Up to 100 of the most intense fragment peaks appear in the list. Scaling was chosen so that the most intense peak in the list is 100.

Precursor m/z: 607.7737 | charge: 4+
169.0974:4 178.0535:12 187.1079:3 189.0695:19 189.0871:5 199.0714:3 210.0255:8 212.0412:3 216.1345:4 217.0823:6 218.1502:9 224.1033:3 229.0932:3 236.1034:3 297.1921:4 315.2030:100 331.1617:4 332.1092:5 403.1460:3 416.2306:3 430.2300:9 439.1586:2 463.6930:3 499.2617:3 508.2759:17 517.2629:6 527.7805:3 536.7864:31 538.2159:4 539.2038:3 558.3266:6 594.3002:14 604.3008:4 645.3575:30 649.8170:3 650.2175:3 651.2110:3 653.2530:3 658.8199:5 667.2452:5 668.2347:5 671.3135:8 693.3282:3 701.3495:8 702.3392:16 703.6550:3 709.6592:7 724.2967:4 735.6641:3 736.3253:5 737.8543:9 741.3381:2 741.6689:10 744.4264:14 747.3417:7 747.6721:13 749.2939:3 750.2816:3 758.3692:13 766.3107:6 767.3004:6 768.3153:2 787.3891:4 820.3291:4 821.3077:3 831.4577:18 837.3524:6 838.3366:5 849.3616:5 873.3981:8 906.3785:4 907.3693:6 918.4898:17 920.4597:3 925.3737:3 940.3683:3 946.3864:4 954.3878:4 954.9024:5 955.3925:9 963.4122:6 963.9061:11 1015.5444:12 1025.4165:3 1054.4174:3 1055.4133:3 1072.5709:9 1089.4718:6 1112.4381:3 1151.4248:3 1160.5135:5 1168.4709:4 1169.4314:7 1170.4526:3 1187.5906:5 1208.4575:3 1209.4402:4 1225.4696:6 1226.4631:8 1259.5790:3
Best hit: GMNNGDHEVASEDGPSSVSKDPAK
Conf.: very high, 99%
Mods: none
Precursor mass error: +2.0 ppm
Stretches of unproven order: G1-M2, G5-E8, A23-K24
Peak labels:
315.2030 → y(3)
536.7864 → y(11)^2
645.3575 → y(6)
189.0695 → b(2)
831.4577 → y(8)
508.2759 → y(10)^2
918.4898 → y(9)
702.3392 → y(14)^2
744.4264 → y(7)
594.3002 → y(12)^2
747.6721 → y(22)^3 M+1
1015.5444 → y(10)
430.2300 → y(4)
218.1502 → y(2)
737.8543 → y(15)^2
1072.5709 → y(11)
671.3135 → y(20)^3
747.3417 → y(22)^3
217.0823 → internal-SE
558.3266 → y(5)
1187.5906 → y(12)
189.0871 → internal-SE-CO
658.8199 → y(13)^2
332.1092 → internal-SED
169.0974 → internal-PA
331.1617 → internal-SKD
297.1921 → y(3)-H2O
787.3891 → y(16)^2
216.1345 → internal-SK
416.2306 → y(8)^2
199.0714 → internal-SE-H2O
187.1079 → internal-SV
1112.4381 → b(11)
649.8170 → y(13)-H2O^2
527.7805 → y(11)-H2O^2
1025.4165 → b(10)
693.3282 → y(14)-H2O^2
229.0932 → internal-NN
403.1460 → internal-ASED
439.1586 → internal-GDHE

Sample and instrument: For digestion, trypsin was used. The mass spectrometer was Q Exactive.